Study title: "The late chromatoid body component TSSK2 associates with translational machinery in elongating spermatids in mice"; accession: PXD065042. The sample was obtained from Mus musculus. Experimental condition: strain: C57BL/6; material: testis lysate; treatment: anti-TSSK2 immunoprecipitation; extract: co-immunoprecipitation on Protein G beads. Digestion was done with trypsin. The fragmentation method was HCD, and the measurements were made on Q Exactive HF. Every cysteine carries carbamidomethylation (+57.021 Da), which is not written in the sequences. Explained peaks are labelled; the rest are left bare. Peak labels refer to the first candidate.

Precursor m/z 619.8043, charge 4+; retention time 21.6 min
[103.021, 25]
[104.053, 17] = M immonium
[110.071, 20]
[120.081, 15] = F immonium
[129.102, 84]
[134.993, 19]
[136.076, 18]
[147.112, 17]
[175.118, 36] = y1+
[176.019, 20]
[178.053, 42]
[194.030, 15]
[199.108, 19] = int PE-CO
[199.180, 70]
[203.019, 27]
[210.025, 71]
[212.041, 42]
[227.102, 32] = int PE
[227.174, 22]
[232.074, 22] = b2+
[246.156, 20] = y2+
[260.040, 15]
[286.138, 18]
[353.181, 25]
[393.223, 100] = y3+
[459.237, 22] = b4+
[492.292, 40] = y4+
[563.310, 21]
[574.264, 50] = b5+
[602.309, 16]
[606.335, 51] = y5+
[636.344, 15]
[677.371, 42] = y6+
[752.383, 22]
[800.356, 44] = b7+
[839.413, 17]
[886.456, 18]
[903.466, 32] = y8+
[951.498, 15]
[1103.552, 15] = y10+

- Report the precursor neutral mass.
  M = (m/z − 1.00728) × 4 = 2475.188 Da.

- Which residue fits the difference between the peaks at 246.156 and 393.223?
  The separation is 147.067, consistent with phenylalanine (F) at residue mass 147.068.

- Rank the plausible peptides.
  ACKVDPELNSMKAEPEANVFAR, probability 0.99

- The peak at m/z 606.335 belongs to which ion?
  mz=606.335; ion=y5+; description=the last 5 residues (NVFAR), charge 1+